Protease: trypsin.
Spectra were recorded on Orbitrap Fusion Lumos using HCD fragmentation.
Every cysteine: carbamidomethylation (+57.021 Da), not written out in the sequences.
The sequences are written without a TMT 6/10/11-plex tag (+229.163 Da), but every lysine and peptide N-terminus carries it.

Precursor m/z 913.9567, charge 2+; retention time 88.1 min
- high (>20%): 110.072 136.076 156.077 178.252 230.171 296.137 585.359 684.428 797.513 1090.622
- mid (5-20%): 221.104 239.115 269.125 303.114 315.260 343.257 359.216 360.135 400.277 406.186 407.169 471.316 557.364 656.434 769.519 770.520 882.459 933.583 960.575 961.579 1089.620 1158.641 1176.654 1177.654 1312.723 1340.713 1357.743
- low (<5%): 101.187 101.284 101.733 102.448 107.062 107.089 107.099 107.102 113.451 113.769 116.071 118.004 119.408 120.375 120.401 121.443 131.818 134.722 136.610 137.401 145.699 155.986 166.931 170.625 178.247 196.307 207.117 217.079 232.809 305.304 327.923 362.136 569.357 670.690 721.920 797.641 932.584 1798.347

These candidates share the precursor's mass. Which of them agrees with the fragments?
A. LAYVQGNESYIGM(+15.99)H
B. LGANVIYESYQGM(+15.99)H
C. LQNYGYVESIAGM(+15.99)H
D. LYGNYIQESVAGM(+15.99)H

LGANVIYESYQGM(+15.99)H (B). Matched b and y ions stand at 4 for A, 12 for B, 6 for C and 4 for D.

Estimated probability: 99%
Peak identities:
y1 156.077
b5 684.428
b4 585.359
b6 797.513
imm H 110.072
cleaved tag 230.171
imm Y 136.076
y3-CH4SO 296.137
a5 656.434
b7 M+1 961.579
b3 471.316
b7 960.575
b8 1089.620
b1 343.257
b9-H2O 1158.641
y2-CH4SO 239.115
a4 557.364
b9 1176.654
b2 400.277
y3 360.135
a1 315.260
y2 303.114
a6 769.519
a7 932.584